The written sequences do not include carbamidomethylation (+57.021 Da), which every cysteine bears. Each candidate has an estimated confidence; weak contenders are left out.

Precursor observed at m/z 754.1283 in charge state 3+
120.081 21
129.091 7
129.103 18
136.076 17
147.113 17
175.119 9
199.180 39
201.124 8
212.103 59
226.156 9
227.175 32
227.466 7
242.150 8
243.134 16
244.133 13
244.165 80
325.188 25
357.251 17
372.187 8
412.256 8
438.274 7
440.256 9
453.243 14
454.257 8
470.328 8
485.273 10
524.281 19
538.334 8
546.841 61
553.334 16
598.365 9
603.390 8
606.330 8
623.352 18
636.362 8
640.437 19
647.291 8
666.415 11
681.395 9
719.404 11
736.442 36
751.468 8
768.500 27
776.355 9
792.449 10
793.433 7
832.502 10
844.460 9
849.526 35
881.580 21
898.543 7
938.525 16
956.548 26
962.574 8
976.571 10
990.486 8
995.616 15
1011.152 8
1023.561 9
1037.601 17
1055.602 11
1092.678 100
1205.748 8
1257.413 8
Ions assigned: 147.113 y1 | 244.165 y2 | 357.251 y3 | 470.328 y4 | 640.437 y6 | 768.500 y7 | 881.580 y8 | 995.616 y9 | 1092.678 y10 | 546.841 y10²⁺ | 1205.748 y11 | 603.390 y11²⁺ | 227.175 b2 | 956.548 b11 | 1055.602 b12 | 129.103 y1-H2O | 226.156 y2-H2O | 751.468 y7-NH3 | 538.334 y10-NH3²⁺ | 553.334 b6-H2O | 666.415 b7-H2O | 938.525 b11-H2O | 1037.601 b12-H2O | 199.180 a2 | 201.124 int(LS) | 212.103 int(PN) | 242.150 int(IQ) | 325.188 int(LPN) | 412.256 int(IQAV) | 453.243 int(PNIQ) | 524.281 int(PNIQA) | 623.352 int(PNIQAV)
Ranked matches:
- LLSGVTIASGGVLPNIQAVLLPK (confidence 99%)
Calculated monoisotopic mass: 2259.3566 Da; Intensity explained: 68%; Bond coverage: 12 of 22; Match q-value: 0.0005; Neutral mass: 2259.363 Da

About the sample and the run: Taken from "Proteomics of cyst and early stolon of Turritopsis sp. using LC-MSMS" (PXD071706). Cleavage enzyme: trypsin. Data were collected with HCD fragmentation on LTQ Orbitrap.